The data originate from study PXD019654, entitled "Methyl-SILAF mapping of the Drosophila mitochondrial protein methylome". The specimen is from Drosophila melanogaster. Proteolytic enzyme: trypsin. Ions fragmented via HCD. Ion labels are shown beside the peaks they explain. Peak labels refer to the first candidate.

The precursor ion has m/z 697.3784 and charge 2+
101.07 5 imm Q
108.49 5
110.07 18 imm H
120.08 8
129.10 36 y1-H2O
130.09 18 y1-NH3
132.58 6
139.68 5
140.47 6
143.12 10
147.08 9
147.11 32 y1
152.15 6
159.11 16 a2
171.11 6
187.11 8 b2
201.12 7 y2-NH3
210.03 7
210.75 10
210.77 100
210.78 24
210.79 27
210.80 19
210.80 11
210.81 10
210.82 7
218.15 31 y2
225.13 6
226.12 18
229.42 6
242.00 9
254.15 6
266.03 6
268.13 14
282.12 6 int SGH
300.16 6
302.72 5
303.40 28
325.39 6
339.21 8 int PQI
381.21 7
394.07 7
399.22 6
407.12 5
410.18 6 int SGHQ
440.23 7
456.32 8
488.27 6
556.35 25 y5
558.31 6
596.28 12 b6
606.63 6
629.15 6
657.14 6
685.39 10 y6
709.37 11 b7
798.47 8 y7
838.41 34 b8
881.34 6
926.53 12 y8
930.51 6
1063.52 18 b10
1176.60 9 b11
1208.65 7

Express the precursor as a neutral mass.
The value is 1392.742 Da, the product of (m/z − 1.00728) and 2.

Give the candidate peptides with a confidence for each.
SVSGHQIEPQIAK
Confidence: 0.99
Other candidates: none close

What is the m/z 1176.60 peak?
m/z 1176.60: b11, the first 11 residues (SVSGHQIEPQI), charge 1+.